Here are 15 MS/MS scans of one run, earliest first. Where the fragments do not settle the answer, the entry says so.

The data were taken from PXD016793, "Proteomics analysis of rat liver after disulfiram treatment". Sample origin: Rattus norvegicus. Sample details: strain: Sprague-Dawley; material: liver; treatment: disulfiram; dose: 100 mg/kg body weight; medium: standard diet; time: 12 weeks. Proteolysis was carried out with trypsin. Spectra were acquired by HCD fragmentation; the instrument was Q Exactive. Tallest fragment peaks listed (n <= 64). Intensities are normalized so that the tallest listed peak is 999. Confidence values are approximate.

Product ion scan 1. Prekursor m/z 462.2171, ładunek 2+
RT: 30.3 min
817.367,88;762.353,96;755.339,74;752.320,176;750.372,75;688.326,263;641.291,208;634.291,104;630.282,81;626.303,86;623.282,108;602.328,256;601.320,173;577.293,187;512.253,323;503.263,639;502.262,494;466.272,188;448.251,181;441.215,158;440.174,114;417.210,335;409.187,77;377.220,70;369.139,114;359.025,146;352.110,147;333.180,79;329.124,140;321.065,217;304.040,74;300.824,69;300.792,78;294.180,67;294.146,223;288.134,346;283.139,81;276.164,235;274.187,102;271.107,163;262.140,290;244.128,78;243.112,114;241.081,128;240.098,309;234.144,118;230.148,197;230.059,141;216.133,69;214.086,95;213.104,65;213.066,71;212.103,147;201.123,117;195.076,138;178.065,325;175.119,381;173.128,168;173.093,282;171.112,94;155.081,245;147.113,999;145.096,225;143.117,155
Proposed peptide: AT(-h2o)QEAFM(ox)K
Posterior probability: 85%
Precursor mass error: -2.4 ppm
Backbone bonds with an ion: 6 of 7
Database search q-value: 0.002
What each peak is:
* 147.113 = y1
* 155.081 = b2
* 230.148 = y2-CH4SO
* 283.139 = b3
* 294.146 = y2
* 377.220 = y3-CH4SO
* 441.215 = y3
* 448.251 = y4-CH4SO
* 512.253 = y4
* 577.293 = y5-CH4SO
* 623.282 = y5-H2O
* 630.282 = b6
* 641.291 = y5
* 752.320 = y6-NH3

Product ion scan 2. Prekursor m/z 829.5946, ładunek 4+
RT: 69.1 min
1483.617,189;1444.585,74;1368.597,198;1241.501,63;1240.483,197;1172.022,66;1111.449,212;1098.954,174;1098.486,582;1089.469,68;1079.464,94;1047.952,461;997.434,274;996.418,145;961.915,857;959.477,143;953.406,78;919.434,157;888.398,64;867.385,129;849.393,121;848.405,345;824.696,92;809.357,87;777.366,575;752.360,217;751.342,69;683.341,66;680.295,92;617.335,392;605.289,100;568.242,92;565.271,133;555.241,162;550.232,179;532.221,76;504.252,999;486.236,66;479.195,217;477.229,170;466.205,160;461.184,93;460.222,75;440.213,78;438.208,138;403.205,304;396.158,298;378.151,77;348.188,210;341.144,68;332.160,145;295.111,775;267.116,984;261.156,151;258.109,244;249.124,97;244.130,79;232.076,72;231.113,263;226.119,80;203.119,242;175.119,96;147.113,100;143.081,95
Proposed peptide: AADAHVDAHYYEQNEQPTGTC(cam)AAC(cam)ITGGNR + a potassium ion in place of a proton (+37.956 Da) (site open)
Posterior probability: 90%
What each peak is:
* 143.081 = b2
* 175.119 = y1
* 258.109 = b3
* 403.205 = y4
* 438.208 = a5
* 460.222 = y9^2
* 461.184 = b12^3
* 466.205 = b5
* 486.236 = y5-H2O
* 504.252 = y5
* 565.271 = b6
* 617.335 = y6
* 680.295 = b7
* 751.342 = b8
* 777.366 = y7
* 848.405 = y8
* 888.398 = b9
* 919.434 = y9
* 996.418 = y26^3
* 1079.464 = y10

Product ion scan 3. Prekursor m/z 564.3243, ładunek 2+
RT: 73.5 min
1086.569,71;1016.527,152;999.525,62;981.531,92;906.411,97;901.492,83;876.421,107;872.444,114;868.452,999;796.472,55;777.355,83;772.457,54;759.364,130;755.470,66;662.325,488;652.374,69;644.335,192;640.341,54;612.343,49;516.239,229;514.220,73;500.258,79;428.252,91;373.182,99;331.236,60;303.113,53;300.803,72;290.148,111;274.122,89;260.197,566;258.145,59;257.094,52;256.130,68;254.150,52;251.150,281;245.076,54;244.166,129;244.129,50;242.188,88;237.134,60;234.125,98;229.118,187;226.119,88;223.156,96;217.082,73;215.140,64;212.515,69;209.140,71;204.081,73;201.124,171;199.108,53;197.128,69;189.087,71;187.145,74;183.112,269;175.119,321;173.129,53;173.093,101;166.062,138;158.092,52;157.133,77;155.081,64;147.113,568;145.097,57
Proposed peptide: TDRPGLLDLK
Posterior probability: 98%
Precursor mass error: -0.5 ppm
Backbone bonds with an ion: 5 of 9
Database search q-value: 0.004
What each peak is:
* 147.113 = y1
* 189.087 = a2
* 217.082 = b2
* 242.188 = y2-H2O
* 260.197 = y2
* 373.182 = b3
* 612.343 = a6
* 640.341 = b6
* 755.470 = y7
* 868.452 = b8
* 981.531 = b9

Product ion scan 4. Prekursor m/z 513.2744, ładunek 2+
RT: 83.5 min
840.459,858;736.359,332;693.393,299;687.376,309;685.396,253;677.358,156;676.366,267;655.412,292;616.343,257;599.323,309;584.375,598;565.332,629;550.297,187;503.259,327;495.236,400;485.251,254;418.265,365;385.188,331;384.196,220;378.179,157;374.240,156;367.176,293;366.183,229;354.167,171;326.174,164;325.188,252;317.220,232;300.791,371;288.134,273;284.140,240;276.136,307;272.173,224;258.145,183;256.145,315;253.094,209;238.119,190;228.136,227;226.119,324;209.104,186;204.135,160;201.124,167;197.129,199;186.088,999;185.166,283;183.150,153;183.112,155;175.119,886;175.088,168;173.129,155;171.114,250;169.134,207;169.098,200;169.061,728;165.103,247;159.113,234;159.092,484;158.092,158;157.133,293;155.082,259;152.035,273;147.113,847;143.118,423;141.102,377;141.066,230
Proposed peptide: GQFQFTGIK
Posterior probability: 99%
Precursor mass error: +0.1 ppm
Backbone bonds with an ion: 6 of 8
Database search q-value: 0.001
What each peak is:
* 147.113 = y1
* 158.092 = a2
* 169.061 = b2-NH3
* 186.088 = b2
* 201.124 = y4-NH3^2
* 317.220 = y3
* 418.265 = y4
* 565.332 = y5
* 676.366 = y6-NH3
* 693.393 = y6
* 840.459 = y7

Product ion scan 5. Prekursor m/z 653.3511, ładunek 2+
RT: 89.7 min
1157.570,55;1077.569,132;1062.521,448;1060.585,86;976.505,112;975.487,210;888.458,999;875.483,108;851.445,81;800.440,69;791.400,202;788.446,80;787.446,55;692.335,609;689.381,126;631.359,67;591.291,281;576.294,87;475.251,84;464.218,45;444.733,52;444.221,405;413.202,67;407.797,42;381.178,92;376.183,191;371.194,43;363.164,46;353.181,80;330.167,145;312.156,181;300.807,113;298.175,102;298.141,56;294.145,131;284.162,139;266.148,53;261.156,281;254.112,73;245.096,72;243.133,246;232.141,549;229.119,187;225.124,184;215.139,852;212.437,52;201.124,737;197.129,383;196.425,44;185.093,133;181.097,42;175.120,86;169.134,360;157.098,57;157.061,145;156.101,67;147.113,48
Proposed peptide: DITTSVLTVN(deam)NK
Posterior probability: 90%
Alternatives: DITTSVLTVNN(deam)K (prob. 5%)
The doubt is over which residue is modified.
Precursor mass error: +4.0 ppm
Backbone bonds with an ion: 10 of 11
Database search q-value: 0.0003
What each peak is (top candidate):
* 147.113 = y1
* 201.124 = a2
* 229.119 = b2
* 261.156 = y2
* 312.156 = b3-H2O
* 330.167 = b3
* 376.183 = y3
* 413.202 = b4-H2O
* 475.251 = y4
* 576.294 = y5
* 689.381 = y6
* 788.446 = y7
* 875.483 = y8
* 1077.569 = y10

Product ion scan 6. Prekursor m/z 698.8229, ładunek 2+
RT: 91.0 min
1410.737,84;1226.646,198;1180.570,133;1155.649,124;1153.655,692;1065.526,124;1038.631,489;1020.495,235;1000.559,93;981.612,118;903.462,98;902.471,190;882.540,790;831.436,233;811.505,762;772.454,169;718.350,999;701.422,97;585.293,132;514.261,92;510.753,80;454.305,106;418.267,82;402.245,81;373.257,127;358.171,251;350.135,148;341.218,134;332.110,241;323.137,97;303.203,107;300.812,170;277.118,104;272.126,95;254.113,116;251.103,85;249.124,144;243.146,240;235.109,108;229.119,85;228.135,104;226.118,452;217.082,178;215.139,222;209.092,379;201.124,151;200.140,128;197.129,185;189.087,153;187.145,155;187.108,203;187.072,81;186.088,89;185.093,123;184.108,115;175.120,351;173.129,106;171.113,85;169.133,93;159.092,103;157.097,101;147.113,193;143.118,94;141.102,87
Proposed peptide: SEDYALPSYVD(-h2o)R
Posterior probability: 60%
Alternatives: SEDYALPS(-h2o)YVDR (prob. 25%)
The doubt is over which residue is modified.
What each peak is (top candidate):
* 175.120 = y1
* 189.087 = a2
* 217.082 = b2
* 332.110 = b3
* 350.135 = int. DYA
* 718.350 = y6
* 831.436 = y7
* 902.471 = y8
* 1065.526 = y9
* 1180.570 = y10

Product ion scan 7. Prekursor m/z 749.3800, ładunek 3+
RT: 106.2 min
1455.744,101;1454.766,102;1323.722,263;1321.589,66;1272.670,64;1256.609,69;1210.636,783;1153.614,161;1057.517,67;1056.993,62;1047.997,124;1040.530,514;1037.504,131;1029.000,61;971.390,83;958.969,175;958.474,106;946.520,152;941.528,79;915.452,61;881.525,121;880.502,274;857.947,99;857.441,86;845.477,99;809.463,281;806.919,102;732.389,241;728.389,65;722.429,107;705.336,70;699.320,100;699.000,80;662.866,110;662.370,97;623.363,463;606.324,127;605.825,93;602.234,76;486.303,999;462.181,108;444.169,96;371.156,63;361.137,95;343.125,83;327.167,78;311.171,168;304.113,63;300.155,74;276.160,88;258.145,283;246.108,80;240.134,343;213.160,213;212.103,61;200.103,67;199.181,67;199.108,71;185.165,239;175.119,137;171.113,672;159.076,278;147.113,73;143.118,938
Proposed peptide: AVSASDTGTMLGLC(cam)ASVHPLTR at M+2
Posterior probability: 99%
Backbone bonds with an ion: 16 of 21
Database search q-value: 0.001
What each peak is:
* 143.118 = a2
* 159.076 = int. SA
* 171.113 = b2
* 175.119 = y1
* 240.134 = b3-H2O
* 246.108 = int. SAS
* 258.145 = b3
* 304.113 = int. SDT
* 311.171 = b4-H2O
* 361.137 = int. SASD
* 486.303 = y4
* 605.825 = y11^2
* 606.324 = y11^2 iso1
* 623.363 = y5
* 662.370 = y12^2
* 662.866 = y12^2 iso1
* 722.429 = y6
* 806.919 = y15^2
* 809.463 = y7
* 857.441 = y16^2
* 857.947 = y16^2 iso1
* 880.502 = y8
* 958.474 = y18^2
* 958.969 = y18^2 iso1
* 1029.000 = y20-NH3^2
* 1037.504 = y20^2
* 1040.530 = y9
* 1153.614 = y10
* 1210.636 = y11
* 1323.722 = y12
* 1454.766 = y13

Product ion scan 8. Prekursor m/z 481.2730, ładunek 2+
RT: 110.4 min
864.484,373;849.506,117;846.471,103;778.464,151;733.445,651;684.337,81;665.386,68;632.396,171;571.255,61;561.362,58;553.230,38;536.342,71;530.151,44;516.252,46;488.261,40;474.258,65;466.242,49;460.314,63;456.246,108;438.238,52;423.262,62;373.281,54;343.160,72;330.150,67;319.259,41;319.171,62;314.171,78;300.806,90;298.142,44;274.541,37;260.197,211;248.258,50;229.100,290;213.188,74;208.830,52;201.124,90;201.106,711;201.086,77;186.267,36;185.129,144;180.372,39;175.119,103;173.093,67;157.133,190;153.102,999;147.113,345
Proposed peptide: PMTATSLLK
Posterior probability: 99%
Precursor mass error: +0.0 ppm
Backbone bonds with an ion: 8 of 8
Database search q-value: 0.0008
What each peak is:
* 147.113 = y1
* 173.093 = int. TA
* 201.106 = a2
* 201.124 = int. SL
* 229.100 = b2
* 260.197 = y2
* 330.150 = b3
* 373.281 = y3
* 460.314 = y4
* 561.362 = y5
* 571.255 = b6-H2O
* 632.396 = y6
* 684.337 = b7-H2O
* 733.445 = y7
* 846.471 = y8-H2O
* 864.484 = y8

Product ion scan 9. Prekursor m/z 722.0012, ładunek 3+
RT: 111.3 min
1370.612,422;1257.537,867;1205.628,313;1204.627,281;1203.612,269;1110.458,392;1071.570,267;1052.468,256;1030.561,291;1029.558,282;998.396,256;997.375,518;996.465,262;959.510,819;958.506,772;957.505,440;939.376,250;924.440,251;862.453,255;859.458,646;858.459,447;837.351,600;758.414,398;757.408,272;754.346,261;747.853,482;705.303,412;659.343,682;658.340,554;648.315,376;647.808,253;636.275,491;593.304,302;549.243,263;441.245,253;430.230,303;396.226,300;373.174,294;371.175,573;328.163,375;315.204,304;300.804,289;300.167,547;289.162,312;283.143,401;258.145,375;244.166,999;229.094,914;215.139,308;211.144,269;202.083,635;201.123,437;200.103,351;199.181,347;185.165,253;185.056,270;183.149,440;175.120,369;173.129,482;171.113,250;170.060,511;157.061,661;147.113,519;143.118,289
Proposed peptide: SNN(deam)GLAVHIFLC(cam)NSSMENR
Posterior probability: 95%
Precursor mass error: -0.9 ppm
Backbone bonds with an ion: 12 of 18
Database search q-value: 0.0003
What each peak is:
* 175.120 = y1
* 185.056 = b2-NH3
* 202.083 = b2
* 289.162 = y2
* 549.243 = y4
* 636.275 = y5
* 705.303 = y6-H2O
* 754.346 = y12^2
* 837.351 = y7
* 924.440 = y16^2
* 997.375 = y8
* 1110.458 = y9
* 1257.537 = y10
* 1370.612 = y11

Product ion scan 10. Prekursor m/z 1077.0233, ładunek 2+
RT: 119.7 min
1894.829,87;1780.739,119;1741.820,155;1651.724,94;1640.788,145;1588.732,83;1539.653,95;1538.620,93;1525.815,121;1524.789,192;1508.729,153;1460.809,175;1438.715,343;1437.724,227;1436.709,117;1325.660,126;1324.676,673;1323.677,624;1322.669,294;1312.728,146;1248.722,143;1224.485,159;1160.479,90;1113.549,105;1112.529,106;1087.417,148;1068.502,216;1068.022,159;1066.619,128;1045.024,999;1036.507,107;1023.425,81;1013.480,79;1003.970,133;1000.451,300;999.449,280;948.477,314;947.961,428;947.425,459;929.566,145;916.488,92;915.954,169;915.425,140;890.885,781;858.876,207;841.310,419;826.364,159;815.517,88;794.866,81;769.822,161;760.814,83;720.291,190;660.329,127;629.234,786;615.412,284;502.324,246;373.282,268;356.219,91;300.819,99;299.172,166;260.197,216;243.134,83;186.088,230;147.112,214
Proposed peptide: C(pyrocam)DVRDPDM(ox)VHNTVLELIK
Posterior probability: 70%
What each peak is:
* 147.112 = y1
* 243.134 = int. LE
* 260.197 = y2
* 356.219 = int. LEL
* 373.282 = y3
* 502.324 = y4
* 615.412 = y5
* 629.234 = b5
* 720.291 = b12^2
* 760.814 = b13-H2O^2
* 769.822 = b13^2
* 815.517 = y7
* 826.364 = b14^2
* 841.310 = b7
* 890.885 = b15^2
* 929.566 = y8
* 947.425 = b16^2
* 1003.970 = b17^2
* 1023.425 = b9-CH4SO
* 1045.024 = p-CH4SO^2
* 1066.619 = y9
* 1068.022 = p-H2O^2
* 1068.502 = p-NH3^2
* 1087.417 = b9
* 1160.479 = b10-CH4SO
* 1224.485 = b10
* 1312.728 = y11
* 1460.809 = y13-CH4SO
* 1524.789 = y13
* 1538.620 = b13
* 1651.724 = b14
* 1780.739 = b15

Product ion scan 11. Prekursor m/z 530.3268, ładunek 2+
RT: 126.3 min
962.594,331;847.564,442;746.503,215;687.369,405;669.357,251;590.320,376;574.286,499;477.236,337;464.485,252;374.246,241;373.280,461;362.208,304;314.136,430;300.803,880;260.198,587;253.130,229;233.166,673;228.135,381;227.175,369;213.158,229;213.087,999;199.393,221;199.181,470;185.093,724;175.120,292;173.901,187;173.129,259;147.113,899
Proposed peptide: PDTFLIIIK
Posterior probability: 99%
Precursor mass error: +1.4 ppm
Backbone bonds with an ion: 7 of 8
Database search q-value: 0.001
What each peak is:
* 147.113 = y1
* 185.093 = a2
* 199.181 = int. LI-CO
* 213.087 = b2
* 227.175 = int. LI
* 260.198 = y2
* 314.136 = b3
* 362.208 = int. TFL
* 373.280 = y3
* 374.246 = int. FLI
* 477.236 = int. DTFL
* 574.286 = b5
* 669.357 = b6-H2O
* 687.369 = b6
* 847.564 = y7
* 962.594 = y8

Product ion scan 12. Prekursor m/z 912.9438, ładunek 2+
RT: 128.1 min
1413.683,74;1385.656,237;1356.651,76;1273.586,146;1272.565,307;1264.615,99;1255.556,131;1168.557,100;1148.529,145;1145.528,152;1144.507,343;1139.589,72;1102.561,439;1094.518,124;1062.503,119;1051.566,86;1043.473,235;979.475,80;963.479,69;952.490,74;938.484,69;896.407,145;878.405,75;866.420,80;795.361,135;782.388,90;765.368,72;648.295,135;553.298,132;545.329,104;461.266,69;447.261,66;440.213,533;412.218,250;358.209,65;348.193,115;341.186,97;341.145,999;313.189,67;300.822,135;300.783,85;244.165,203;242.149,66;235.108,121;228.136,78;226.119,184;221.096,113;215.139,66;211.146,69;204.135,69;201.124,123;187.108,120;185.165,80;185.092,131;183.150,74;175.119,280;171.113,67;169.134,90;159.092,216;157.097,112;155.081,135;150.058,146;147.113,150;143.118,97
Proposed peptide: (+26)-AGADVLQTFTFSAAEDR
Posterior probability: 90%
Precursor mass error: +2.2 ppm
Backbone bonds with an ion: 11 of 16
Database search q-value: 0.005
What each peak is:
* 155.081 = b2
* 175.119 = y1
* 226.119 = b3
* 235.108 = int. FS
* 242.149 = int. LQ
* 341.145 = b4
* 412.218 = a5
* 440.213 = b5
* 553.298 = b6
* 648.295 = y6
* 765.368 = b8-NH3
* 795.361 = y7
* 878.405 = y8-H2O
* 896.407 = y8
* 1043.473 = y9
* 1255.556 = y11-NH3
* 1264.615 = b12
* 1272.565 = y11
* 1385.656 = y12

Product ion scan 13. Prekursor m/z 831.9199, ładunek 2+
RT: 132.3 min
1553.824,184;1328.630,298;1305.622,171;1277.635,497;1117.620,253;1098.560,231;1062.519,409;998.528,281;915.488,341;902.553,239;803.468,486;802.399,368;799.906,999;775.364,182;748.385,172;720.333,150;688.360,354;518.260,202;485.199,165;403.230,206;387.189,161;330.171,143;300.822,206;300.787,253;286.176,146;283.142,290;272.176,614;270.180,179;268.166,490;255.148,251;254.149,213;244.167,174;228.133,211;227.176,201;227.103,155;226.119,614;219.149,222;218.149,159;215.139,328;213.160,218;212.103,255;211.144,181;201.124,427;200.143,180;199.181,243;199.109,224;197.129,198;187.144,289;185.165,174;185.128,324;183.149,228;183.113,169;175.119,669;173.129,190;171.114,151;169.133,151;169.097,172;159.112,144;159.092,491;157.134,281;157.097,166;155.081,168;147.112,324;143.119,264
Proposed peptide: GVLSGWM(ox)LNGIDLDR at M+1
Posterior probability: 99%
Backbone bonds with an ion: 10 of 14
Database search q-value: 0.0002
What each peak is:
* 157.097 = b2
* 159.092 = immonium W
* 175.119 = y1
* 270.180 = b3
* 403.230 = y3
* 518.260 = y4
* 688.360 = y6
* 802.399 = y7
* 915.488 = y8
* 998.528 = y9-CH4SO
* 1062.519 = y9
* 1305.622 = y11

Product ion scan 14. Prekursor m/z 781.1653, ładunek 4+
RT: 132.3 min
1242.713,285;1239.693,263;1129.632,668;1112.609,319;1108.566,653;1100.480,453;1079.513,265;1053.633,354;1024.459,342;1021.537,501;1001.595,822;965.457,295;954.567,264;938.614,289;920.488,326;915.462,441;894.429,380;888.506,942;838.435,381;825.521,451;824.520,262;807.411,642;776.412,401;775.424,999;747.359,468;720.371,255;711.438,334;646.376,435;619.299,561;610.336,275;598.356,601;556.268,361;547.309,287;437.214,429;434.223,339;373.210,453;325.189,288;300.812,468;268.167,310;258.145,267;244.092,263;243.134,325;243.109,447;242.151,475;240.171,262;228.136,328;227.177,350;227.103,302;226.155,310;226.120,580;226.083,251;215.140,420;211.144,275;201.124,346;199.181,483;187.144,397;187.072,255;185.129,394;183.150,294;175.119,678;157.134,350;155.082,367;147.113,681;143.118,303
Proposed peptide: no peptide assigned

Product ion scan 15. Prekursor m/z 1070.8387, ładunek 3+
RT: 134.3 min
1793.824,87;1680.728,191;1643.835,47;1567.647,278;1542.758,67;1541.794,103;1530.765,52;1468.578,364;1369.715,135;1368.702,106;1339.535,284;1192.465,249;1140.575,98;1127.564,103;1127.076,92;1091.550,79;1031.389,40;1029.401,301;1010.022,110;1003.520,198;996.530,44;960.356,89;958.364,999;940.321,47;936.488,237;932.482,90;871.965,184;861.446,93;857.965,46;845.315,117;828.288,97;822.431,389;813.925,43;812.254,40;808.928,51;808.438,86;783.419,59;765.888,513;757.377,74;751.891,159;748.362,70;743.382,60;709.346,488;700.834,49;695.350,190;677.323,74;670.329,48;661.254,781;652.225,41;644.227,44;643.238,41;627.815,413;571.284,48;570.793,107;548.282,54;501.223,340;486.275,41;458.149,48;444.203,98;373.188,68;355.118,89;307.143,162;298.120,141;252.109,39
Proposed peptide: none found